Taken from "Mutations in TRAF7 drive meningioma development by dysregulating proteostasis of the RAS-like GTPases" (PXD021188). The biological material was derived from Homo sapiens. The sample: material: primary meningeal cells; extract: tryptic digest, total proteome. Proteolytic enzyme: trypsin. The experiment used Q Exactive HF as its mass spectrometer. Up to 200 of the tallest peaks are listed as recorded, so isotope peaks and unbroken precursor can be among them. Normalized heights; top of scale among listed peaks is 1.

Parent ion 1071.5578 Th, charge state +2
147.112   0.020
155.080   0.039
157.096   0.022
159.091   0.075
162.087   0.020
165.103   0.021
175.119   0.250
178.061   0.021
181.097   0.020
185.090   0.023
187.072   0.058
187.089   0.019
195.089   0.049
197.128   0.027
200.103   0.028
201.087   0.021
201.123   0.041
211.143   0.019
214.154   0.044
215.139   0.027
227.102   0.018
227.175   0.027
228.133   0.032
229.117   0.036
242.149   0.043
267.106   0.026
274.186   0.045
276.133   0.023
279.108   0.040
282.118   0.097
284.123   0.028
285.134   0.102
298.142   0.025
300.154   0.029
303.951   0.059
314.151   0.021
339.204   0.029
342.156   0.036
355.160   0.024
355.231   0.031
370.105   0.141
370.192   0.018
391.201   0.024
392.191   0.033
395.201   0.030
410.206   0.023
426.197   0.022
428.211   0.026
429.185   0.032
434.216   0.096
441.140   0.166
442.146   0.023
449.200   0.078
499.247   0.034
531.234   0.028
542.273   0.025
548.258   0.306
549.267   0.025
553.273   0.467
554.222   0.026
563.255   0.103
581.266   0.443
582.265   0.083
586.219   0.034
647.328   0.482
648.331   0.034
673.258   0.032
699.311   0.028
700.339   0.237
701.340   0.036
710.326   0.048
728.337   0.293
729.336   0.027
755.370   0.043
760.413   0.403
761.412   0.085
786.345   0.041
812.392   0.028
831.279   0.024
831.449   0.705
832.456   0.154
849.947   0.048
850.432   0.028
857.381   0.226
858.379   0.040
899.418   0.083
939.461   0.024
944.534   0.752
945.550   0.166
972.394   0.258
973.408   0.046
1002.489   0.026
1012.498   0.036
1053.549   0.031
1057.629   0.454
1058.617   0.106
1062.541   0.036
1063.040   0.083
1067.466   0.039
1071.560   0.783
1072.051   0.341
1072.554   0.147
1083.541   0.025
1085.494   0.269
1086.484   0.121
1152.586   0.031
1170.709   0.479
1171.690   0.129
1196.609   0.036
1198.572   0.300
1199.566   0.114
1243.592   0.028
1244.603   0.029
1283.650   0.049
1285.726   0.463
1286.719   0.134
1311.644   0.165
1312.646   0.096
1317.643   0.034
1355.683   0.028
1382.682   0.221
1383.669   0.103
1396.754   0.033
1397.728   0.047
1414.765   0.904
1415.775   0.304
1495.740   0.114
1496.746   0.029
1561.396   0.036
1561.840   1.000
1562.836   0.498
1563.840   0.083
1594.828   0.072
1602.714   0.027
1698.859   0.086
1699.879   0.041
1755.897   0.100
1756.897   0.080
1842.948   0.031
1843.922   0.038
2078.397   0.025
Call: GELSGHFEDLLLAIVNC[+57.0215]VR (prob. 99%)
Molecular formula: C94H152N26O29S
Calculated monoisotopic mass: 2141.0939 Da
Intensity explained: 73%
Bond coverage: 17 of 18
Neutral mass: 2141.101 Da
Fragment matches: y_13 at 1561.840, y_12 at 1414.765, y_8 at 944.534, y_7 at 831.449, y_13 13C at 1562.836, y_5 at 647.328, y_10 at 1170.709, a_6 at 553.273, y_11 at 1285.726, y_9 at 1057.629, b_6 at 581.266, y_6 at 760.413, y_4 at 548.258, y_12 13C at 1415.775, b_11 at 1198.572, b_7 at 728.337, b_10 at 1085.494, b_9 at 972.394, y_1 at 175.119, a_7 at 700.339, b_8 at 857.381, b_13 at 1382.682, b_12 at 1311.644, y_7 13C at 832.456, y_11 13C at 1286.719, b_11 13C at 1199.566, b_6-H2O at 563.255, int HF at 285.134, y_15 at 1755.897, int SGH at 282.118, y_3 at 434.216, b_12 13C at 1312.646, y_6 13C at 761.412, y_13 13C2 at 1563.840, precursor-NH3²⁺ at 1063.040, b_6 13C at 582.265, y_15 13C at 1756.897, b_15 at 1594.828, b_2 at 187.072, int GH at 195.089, y_14²⁺ at 849.947, b_7-H2O at 710.326, y_12-NH3 at 1397.728, y_2 at 274.186, int LS at 201.123, b_8 13C at 858.379, b_10-H2O at 1067.466, int GHF at 342.156, precursor-H2O²⁺ at 1062.541, int DL at 229.117, a_7 13C at 701.340, y_5 13C at 648.331, y_12-H2O at 1396.754, int SGHF at 429.185, y_16 at 1842.948, int LSGH at 395.201, b_3 at 300.154, y_4-NH3 at 531.234, int LL at 227.175, b_7 13C at 729.336, b_5-H2O at 426.197